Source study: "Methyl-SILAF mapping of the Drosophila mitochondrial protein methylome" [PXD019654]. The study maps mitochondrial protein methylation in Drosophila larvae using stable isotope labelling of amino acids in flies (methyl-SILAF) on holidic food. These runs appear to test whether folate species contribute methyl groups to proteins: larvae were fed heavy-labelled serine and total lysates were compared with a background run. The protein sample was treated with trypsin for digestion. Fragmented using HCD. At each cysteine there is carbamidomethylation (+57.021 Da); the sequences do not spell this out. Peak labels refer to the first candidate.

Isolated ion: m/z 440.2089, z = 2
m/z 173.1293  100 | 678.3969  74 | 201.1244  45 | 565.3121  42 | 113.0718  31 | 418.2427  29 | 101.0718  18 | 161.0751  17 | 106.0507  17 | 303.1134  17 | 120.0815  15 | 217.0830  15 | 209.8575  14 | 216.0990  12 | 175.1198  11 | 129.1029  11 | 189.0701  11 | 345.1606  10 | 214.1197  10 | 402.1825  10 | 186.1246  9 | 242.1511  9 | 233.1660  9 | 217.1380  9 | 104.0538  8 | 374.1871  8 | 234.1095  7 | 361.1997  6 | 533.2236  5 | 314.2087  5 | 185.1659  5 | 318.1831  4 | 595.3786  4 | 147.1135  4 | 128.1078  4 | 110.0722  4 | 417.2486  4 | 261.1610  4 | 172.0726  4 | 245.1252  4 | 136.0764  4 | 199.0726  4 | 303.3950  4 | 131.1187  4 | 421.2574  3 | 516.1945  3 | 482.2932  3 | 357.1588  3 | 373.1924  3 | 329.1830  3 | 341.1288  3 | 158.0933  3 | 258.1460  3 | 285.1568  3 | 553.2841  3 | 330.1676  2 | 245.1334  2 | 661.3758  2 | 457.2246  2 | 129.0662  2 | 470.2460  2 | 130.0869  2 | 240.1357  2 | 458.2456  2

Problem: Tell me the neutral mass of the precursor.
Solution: 878.403 Da, obtained as 2 × (m/z − 1.00728).

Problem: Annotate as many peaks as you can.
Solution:
  106.0507 y1 +S
  234.1095 y2 +Q
  189.0701 b2 +GM
  303.1134 b3 +N
  402.1825 b4 +V
  533.2236 b5 +M
  216.0990 y2-H2O
  217.0830 y2-NH3
  329.1830 y3-H2O
  330.1676 y3-NH3
  516.1945 b5-NH3
  161.0751 a2
  374.1871 a4
  101.0718 immonium Q
  104.0538 immonium M

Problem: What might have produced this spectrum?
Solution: GMNVMLQS [firm, 99%]